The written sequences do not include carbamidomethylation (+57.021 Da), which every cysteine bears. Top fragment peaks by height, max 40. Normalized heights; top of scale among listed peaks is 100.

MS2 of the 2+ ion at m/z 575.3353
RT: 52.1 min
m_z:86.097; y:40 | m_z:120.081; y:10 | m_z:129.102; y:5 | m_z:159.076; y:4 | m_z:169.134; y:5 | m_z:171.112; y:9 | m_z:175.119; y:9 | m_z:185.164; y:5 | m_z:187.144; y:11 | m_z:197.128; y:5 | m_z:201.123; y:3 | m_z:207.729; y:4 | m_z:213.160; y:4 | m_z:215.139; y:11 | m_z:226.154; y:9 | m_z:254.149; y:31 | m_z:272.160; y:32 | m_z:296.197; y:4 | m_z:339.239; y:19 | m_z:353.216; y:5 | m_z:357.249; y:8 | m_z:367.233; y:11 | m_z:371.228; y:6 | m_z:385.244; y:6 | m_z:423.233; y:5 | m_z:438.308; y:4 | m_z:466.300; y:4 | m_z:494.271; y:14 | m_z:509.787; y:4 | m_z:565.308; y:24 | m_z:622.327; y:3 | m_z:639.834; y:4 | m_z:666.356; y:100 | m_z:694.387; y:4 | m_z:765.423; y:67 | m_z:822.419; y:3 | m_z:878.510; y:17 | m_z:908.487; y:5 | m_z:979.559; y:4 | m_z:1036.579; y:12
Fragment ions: 86.097 is immonium L/I, 120.081 is immonium F, 159.076 is int GT, 171.112 is b2, 175.119 is y1, 185.164 is int LV-CO, 187.144 is int TL-CO, 197.128 is int TL-H2O, 201.123 is int VT, 213.160 is int LV, 215.139 is int TL, 254.149 is b3-H2O, 272.160 is b3, 357.249 is a4, 367.233 is b4-H2O, 371.228 is int GTLV, 385.244 is b4, 423.233 is y3, 466.300 is b5-H2O, 494.271 is y4, 509.787 is y10-H2O++, 565.308 is y5, 666.356 is y6, 765.423 is y7, 878.510 is y8, 979.559 is y9, 1036.579 is y10
Candidates, best first:
  LGTLVTAATFR, very strong, 99%
Chemical formula: C52H88N14O15 | Calculated mass: 1148.6554 Da | Precursor mass error: +0.6 ppm | Share of listed intensity explained: 86% | Bonds covered: 9 of 10 | From protein: Monooxygenase (RAM_11020, A0A9R0U7I3) | Location: 70-80 | Protein's organism: Amycolatopsis mediterranei | Measured neutral mass: 1148.656 Da | Residues whose order the peaks leave open: T9-F10

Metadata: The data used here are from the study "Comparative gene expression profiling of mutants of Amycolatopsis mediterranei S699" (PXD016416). Species: Amycolatopsis mediterranei S699. Conditions of this sample: material: cells. The protease used was trypsin. Instrument = Q Exactive.